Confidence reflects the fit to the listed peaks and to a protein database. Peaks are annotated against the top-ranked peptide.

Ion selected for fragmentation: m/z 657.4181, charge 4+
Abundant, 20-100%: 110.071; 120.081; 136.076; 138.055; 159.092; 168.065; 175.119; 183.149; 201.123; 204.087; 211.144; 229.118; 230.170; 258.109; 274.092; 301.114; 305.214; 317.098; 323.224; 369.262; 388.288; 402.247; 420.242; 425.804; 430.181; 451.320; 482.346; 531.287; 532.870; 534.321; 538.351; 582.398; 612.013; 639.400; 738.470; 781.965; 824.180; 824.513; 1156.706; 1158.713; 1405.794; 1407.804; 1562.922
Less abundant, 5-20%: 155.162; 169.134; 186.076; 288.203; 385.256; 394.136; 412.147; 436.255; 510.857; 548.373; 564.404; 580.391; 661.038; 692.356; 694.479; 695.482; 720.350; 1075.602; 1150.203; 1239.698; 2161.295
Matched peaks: y1 175.119; y2 288.203; y3 402.247; y4 531.287; y7 1239.698; y10 1562.922; y10(2+) 781.965; b1(2+) 369.262; b2(2+) 425.804; b3(2+) 482.346; b4(2+) 532.870; b7(2+) 694.479; y6-NH3 1075.602; immonium F 120.081; whole tag 305.214
Sequence: [TMTpro]-K[TMTpro]ILTPIIFK[TMTpro]EENLR
Confidence: 0.99
Formula: C104[13C]21H211N23[15N]6O30
Theoretical neutral mass: 2625.6403 Da
Precursor error: +1.1 ppm
Bonds covered: 9 of 13
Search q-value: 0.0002
Protein: Small ribosomal subunit protein mS22 (MRPS22, P82650)
Location: 203-216
Species: Homo sapiens

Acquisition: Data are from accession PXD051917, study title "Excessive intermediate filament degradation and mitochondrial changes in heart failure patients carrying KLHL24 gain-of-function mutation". The biological material was derived from Homo sapiens. Digestion: trypsin. Setup: Orbitrap Exploris 480, HCD.